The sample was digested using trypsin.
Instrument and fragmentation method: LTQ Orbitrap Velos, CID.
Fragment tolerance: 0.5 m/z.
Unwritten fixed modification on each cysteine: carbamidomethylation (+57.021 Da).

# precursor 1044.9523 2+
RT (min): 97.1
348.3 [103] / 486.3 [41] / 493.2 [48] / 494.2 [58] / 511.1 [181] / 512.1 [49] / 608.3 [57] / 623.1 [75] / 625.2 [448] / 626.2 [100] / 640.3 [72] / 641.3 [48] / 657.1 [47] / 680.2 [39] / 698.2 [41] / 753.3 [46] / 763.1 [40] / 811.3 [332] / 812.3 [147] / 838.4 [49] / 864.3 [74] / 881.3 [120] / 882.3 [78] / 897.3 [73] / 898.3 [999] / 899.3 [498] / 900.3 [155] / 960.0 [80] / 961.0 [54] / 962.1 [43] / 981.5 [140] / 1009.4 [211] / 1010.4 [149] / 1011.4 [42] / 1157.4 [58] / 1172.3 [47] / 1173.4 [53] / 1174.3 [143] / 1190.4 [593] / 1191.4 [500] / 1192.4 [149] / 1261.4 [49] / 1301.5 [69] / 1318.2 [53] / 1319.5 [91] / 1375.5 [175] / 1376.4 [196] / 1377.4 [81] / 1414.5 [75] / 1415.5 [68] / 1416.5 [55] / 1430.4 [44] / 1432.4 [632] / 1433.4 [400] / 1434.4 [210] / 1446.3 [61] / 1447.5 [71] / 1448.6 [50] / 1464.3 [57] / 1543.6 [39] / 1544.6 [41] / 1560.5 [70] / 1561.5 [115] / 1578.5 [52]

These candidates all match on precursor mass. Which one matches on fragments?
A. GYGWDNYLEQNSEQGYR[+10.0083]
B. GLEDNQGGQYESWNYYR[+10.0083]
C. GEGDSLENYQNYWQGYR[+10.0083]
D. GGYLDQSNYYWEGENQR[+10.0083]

Option B. Count of matched b and y ions: 1 for A, 14 for B, 2 for C and 0 for D.

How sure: 99%
Fragment matches: y3-H2O (493.2), y3-NH3 (494.2), y3 or b5-H2O (511.1), y4-NH3 (608.3), y4 (625.2), y4 13C (626.2), b6-NH3 (640.3), b6 (657.1), b8-H2O (753.3), y5 (811.3), y5 13C (812.3), b9-H2O or y6-NH3 (881.3), y6 (898.3), y15++ (960.0), y7-H2O (1009.4), y7-H2O 13C (1010.4), y8-H2O (1172.3), b11-NH3 (1174.3), y8 (1190.4), b12-NH3 (1261.4), y9-NH3 (1301.5), y10 (1375.5), y11-H2O (1414.5), y11 (1432.4), y11 13C (1433.4), b13-NH3 (1447.5), b13-NH3 13C (1448.6), y12-NH3 (1543.6), y12-NH3 13C (1544.6), b14-NH3 (1561.5), b14 (1578.5)